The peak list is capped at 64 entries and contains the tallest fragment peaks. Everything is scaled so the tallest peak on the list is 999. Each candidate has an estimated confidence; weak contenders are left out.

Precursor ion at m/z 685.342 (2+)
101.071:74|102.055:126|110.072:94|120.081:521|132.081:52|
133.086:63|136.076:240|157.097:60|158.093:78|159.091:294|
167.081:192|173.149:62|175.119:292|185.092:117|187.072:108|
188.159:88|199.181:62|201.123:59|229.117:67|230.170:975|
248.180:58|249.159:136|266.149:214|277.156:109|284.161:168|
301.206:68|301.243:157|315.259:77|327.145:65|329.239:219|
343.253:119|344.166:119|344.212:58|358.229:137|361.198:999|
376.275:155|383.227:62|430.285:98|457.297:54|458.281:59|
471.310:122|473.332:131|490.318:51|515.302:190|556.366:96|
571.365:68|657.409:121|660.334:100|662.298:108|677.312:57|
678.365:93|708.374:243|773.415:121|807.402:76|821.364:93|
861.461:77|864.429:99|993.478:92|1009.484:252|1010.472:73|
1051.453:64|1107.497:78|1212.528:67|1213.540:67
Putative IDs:
#1 [+229.1629]-VTYDWDWR	98%
Calculated monoisotopic mass: 1368.6665 Da
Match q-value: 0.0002
Protein match: Fc gamma binding protein (FCGBP, A0A3Q2I7S8)
Observed mass: 1368.669 Da
Residues the ladder does not order: Y3-D4, W5-D6
Fragment annotation:
136.08	imm. Y
158.09	y1-NH3+
159.09	imm. W
175.12	y1+
230.17	intact tag
301.24	a1+
329.24	b1+
361.20	y2+
430.29	b2+
662.30	y4+
708.37	b4+
1009.48	b6+

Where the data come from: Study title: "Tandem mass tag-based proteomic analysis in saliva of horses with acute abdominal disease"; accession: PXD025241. The analysed material came from Equus caballus. Saliva collected by Salivette; acetone precipitation, DTT reduction, iodoacetamide alkylation, trypsin digestion, TMT 6-plex labelling with pooled internal standard; nano-LC (UltiMate 3000 RSLCnano) with Q Exactive Plus MS/MS. The sample: material: saliva; mixed conditions: acute abdominal disease and healthy horses with pooled internal standard. Proteins were subjected to digestion with trypsin. These spectra were measured on Q Exactive Plus.